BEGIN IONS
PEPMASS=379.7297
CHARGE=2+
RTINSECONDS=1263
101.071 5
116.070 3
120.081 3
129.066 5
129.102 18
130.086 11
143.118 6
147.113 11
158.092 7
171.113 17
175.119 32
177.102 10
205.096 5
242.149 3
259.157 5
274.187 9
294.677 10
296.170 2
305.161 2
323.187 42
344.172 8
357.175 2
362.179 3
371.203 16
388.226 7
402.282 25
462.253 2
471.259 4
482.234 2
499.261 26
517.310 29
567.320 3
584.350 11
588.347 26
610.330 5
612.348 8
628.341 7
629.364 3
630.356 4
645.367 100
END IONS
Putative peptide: LGADKVR
Assignment confidence: 99%
Mods: none
Chemical formula: C32H59N11O10
Theoretical neutral mass: 757.4446 Da
Error: +0.3 ppm
Share of listed intensity explained: 66%
Bonds covered: 6 of 6
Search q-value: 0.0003
Measured neutral mass: 757.445 Da
Marked peaks: 175.119 = y1 +R; 274.187 = y2 +V; 402.282 = y3 +K; 517.310 = y4 +D; 259.157 = y4^2; 588.347 = y5 +A; 294.677 = y5^2; 645.367 = y6 +G; 323.187 = y6^2; 171.113 = b2 +LG; 242.149 = b3 +A; 357.175 = b4 +D; 158.092 = y1-17; 628.341 = y6-17; 143.118 = a2; 101.071 = internal GA-28; 129.066 = internal GA

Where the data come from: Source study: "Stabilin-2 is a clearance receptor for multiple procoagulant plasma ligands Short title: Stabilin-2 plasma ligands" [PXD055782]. Species sampled: Homo sapiens. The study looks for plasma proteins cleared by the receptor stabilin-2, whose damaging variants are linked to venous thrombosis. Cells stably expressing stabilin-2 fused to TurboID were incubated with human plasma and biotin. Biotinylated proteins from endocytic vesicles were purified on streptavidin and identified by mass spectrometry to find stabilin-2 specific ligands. Streptavidin bead pull-down of biotinylated proteins, on-bead DTT reduction, chloroacetamide alkylation, trypsin digestion, C18 desalting; nano-LC on 50 cm PepMap C18, 180 min gradient, Q Exactive HF data-dependent MS/MS. Experimental condition: material: cultured cells incubated with human plasma; treatment: human plasma and biotin (TurboID proximity labeling); extract: streptavidin pull-down of biotinylated proteins. Peptides were produced with trypsin as the protease. Fragment ions were generated by HCD.